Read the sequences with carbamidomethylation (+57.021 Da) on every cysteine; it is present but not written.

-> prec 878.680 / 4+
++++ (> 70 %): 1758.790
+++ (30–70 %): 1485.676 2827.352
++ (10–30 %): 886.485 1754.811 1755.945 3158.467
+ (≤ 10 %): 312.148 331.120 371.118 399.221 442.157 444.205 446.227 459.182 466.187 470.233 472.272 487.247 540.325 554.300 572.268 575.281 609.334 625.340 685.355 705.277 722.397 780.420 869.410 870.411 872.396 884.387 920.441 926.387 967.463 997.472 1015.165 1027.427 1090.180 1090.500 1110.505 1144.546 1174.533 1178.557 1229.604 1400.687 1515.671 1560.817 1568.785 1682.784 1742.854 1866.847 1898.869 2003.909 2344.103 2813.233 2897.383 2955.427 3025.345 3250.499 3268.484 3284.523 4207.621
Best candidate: LLQDSGAPDGTLNIIHGQHDAVN[+0.9840]FICDHPDIK
Match confidence: 60%
Not ruled out: LLQDSGAPDGTLNIIHGQ[+0.9840]HDAVNFICDHPDIK (confidence 25%)
From protein: Methylmalonate-semialdehyde/malonate-semialdehyde dehydrogenase [acylating], mitochondrial (Aldh6a1, Q9EQ20) | Position in protein: 224-255
Fragment annotation (best match):
| m/z | ion |
|---|---|
| 472.272 | y4 |
| 609.334 | y5 |
| 685.355 | b7 |
| 884.387 | y7 |
| 997.472 | y8 |
| 1144.546 | y9 |
| 1866.847 | y16 |
| 2003.909 | y17 |
| 2344.103 | y20 |
| 2827.352 | y25 |
| 2955.427 | y27 |
| 3268.484 | y30-17 |

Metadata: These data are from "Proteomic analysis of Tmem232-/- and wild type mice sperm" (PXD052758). Species: Mus musculus. Experimental condition: material: sperm from caudal epididymis; time: 8 weeks old; multiplexed genotypes: Tmem232 knockout and wild type. Digestion enzyme: trypsin. The instrument in this experiment was timsTOF Pro. Fragment m/z values are singly charged equivalents where a charge could be assigned, and as recorded otherwise.